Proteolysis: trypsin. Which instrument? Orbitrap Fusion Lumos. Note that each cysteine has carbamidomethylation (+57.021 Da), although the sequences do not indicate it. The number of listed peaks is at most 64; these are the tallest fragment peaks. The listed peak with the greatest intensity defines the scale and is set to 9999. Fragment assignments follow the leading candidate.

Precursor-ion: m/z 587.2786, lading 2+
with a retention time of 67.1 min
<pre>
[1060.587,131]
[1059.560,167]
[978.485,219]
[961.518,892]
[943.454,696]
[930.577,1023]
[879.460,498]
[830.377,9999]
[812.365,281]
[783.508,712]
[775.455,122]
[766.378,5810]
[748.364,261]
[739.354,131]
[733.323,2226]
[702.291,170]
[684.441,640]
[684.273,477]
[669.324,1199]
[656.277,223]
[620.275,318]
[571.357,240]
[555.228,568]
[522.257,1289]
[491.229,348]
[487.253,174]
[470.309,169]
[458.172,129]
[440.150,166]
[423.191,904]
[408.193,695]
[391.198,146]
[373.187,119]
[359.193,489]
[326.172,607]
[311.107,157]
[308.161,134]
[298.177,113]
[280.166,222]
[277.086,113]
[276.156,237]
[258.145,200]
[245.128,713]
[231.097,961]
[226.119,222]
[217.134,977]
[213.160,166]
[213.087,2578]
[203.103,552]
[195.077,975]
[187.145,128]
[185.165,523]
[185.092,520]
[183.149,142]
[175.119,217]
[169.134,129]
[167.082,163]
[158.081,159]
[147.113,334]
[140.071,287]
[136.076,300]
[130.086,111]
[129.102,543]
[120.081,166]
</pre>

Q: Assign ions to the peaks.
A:
| m/z | ion |
|---|---|
| 830.377 | y6 |
| 766.378 | y6-CH4SO |
| 213.087 | b2-H2O |
| 733.323 | y5 |
| 522.257 | y4-CH4SO |
| 669.324 | y5-CH4SO |
| 217.134 | internal-PF-CO |
| 231.097 | b2 |
| 423.191 | y3 |
| 245.128 | internal-PF |
| 943.454 | y7 |
| 408.193 | internal-PFY |
| 326.172 | b3-H2O |
| 555.228 | internal-PFYM[Oxidation] |
| 203.103 | a2 |
| 129.102 | y1-H2O |
| 879.460 | y7-CH4SO |
| 359.193 | y3-CH4SO |
| 684.273 | internal-PFYM[Oxidation]E |
| 147.113 | y1 |
| 136.076 | imm Y |
| 812.365 | y6-H2O |
| 276.156 | y2 |
| 258.145 | y2-H2O |
| 120.081 | imm F |
| 440.150 | internal-YM[Oxidation]E |
| 311.107 | internal-YM[Oxidation] |
| 458.172 | internal-FYM[Oxidation] |
| 277.086 | internal-M[Oxidation]E |
| 130.086 | y1-NH3 |

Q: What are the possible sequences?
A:
  ETLPFYM[Oxidation]EK	secure, 99%